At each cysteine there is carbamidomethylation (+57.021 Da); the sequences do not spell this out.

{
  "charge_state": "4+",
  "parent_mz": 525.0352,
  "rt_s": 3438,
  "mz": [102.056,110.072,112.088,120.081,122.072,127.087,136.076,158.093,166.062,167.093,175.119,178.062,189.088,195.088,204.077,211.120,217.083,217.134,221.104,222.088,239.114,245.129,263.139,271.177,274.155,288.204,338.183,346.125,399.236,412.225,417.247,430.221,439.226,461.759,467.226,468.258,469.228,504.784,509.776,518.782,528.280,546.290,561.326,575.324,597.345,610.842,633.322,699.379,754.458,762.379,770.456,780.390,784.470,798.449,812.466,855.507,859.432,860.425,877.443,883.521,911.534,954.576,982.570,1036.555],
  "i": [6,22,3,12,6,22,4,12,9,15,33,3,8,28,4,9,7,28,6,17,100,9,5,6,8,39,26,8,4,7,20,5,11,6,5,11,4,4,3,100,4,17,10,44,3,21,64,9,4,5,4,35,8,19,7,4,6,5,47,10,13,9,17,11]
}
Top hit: THVESLRVNLAPFSEELR [confident, 99%]
Modifications: none; Theoretical neutral mass: 2096.1015 Da; Precursor mass error: +4.9 ppm; Intensity explained: 75%; Protein: Apolipoprotein A-I (APOA1, A0A9L0RR06); Protein positions: 162-179; Species: Equus caballus; Precursor neutral mass: 2096.112 Da
Fragment ions:
- 175.119: y1
- 288.204: y2
- 417.247: y3
- 546.290: y4
- 633.322: y5
- 780.390: y6
- 877.443: y7
- 439.226: y7++
- 239.114: b2
- 338.183: b3
- 467.226: b4
- 412.225: b7++
- 461.759: b8++
- 1036.555: b9
- 518.782: b9++
- 575.324: b10++
- 610.842: b11++
- 158.093: y1-NH3
- 271.177: y2-NH3
- 399.236: y3-H2O
- 528.280: y4-H2O
- 762.379: y6-H2O
- 859.432: y7-H2O
- 860.425: y7-NH3
- 430.221: y7-H2O++
- 221.104: b2-H2O
- 509.776: b9-H2O++
- 211.120: a2
- 189.088: internal ES-CO
- 217.083: internal ES
- 217.134: internal PF-CO
- 245.129: internal PF
- 346.125: internal SEE
- 102.056: Imm-E
- 110.072: Imm-H
- 112.088: Imm-R-NH3
- 120.081: Imm-F

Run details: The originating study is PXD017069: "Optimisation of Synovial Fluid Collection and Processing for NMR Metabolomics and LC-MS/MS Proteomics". Biological source: Equus caballus. Experimental condition: material: synovial fluid; digestion: Lys-C then trypsin. Enzymatic digestion was performed using trypsin. Note that the instrument was Q Exactive.